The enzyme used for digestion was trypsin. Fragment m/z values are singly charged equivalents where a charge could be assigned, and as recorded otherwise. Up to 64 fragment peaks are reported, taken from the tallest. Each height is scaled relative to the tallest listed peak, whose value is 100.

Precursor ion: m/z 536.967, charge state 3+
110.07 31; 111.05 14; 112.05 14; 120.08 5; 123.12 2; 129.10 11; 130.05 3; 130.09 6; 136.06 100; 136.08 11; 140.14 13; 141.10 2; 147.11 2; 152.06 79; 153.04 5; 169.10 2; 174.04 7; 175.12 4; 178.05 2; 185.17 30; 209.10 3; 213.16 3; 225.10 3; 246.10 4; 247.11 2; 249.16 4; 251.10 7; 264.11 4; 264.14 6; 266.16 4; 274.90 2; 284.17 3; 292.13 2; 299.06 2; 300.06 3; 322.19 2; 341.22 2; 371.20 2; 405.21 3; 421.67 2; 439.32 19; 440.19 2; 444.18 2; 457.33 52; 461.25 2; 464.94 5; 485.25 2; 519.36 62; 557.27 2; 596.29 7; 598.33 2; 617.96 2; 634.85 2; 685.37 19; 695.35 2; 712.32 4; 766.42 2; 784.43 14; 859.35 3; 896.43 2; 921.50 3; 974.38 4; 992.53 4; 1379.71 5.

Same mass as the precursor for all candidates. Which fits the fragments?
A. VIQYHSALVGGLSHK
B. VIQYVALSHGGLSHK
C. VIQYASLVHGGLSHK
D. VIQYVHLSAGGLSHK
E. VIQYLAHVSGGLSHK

Choice E (VIQYLAHVSGGLSHK). Matched b and y ion counts: 7 for A, 7 for B, 7 for C, 7 for D and 12 for E.

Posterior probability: 99%
What each peak is: {"147.11": "y1", "284.17": "y2", "371.20": "y3", "598.33": "y6", "685.37": "y7", "784.43": "y8", "921.50": "y9", "461.25": "y9++", "992.53": "y10", "634.85": "y12++", "213.16": "b2", "341.22": "b3", "129.10": "y1-H2O", "130.09": "y1-NH3", "266.16": "y2-H2O", "766.42": "y8-H2O", "1379.71": "y13-NH3", "185.17": "a2", "322.19": "internal LAH", "405.21": "internal IQY", "485.25": "internal YLAH", "110.07": "immonium H", "136.08": "immonium Y"}